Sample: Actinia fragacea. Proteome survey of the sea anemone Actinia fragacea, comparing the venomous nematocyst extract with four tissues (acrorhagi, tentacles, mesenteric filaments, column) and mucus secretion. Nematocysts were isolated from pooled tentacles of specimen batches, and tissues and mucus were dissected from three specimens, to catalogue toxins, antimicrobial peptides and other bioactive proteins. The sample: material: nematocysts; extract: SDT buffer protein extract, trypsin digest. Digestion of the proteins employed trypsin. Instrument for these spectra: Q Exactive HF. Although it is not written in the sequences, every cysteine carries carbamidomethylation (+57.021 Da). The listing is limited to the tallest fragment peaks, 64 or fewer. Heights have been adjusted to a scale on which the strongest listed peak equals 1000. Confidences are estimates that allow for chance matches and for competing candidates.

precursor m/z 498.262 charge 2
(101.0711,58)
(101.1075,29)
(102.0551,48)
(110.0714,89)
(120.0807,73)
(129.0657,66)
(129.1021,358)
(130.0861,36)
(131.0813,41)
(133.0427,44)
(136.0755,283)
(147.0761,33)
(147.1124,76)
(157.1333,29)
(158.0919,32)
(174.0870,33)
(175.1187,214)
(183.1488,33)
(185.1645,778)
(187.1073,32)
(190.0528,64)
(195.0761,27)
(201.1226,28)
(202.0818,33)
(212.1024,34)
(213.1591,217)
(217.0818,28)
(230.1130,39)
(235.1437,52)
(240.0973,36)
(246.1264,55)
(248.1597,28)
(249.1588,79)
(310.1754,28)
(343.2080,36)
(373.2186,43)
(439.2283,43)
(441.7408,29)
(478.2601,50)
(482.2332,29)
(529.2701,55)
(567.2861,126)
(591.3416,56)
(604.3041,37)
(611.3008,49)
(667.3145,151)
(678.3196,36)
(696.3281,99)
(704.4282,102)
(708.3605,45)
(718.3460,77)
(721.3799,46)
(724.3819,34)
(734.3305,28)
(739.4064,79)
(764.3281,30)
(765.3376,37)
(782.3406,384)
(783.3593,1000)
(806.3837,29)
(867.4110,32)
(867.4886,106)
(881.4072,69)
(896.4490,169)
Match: VLSEQTYR, secure
Modifications: none; Molecular formula: C43H70N12O15; Intensity explained: 52%; From protein: Protein VAC14 homolog (LOC116303981, A0A6P8ITH0); Residues: 666-673; Order taken from the database: T6-Y7
Explained peaks:
101.0711: imm(Q)
102.0551: imm(E)
136.0755: imm(Y)
158.0919: y1-NH3
175.1187: y1
185.1645: a2
201.1226: int LS
212.1024: int QT-H2O
213.1591: b2
217.0818: int SE
230.1130: int QT
439.2283: y3
567.2861: y4
678.3196: y5-H2O
696.3281: y5
783.3593: y6
896.4490: y7